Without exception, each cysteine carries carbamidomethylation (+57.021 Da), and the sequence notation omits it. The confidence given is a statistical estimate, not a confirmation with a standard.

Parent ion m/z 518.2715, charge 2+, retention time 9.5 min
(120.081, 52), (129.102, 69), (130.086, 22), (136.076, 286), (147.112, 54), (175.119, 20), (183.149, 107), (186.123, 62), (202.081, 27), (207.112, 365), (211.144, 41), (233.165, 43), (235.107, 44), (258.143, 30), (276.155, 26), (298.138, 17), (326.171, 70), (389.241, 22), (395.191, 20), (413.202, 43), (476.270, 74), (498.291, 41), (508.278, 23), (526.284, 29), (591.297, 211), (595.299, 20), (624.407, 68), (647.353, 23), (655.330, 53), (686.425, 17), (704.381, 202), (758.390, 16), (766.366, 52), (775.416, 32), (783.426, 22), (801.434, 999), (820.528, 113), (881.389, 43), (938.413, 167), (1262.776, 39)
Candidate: AYPLDSLEK
How sure: 0.99
Competing matches: n/a
Molecular formula: C47H74N10O16 | Theoretical neutral mass: 1034.5284 Da | Intensity explained: 76% | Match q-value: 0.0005 | Measured neutral mass: 1034.528 Da
Matched peaks:
y1 +K	147.112
y2 +E	276.155
y3 +L	389.241
y4 +S	476.270
y5 +D	591.297
y6 +L	704.381
y7 +P	801.434
b2 +AY	235.107
y1-H2O	129.102
y1-NH3	130.086
y2-H2O	258.143
y7-H2O	783.426
a2	207.112
int. PL-CO	183.149
int. PL	211.144
int. PLD	326.171
int. PLDS	413.202
int. PLDSL	526.284
int. PLDSLE	655.330
Y immonium	136.076

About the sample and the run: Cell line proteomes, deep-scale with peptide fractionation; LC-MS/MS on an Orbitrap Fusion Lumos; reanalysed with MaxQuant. Peptides were generated by digestion with trypsin. Analysis was carried out on Orbitrap Fusion Lumos.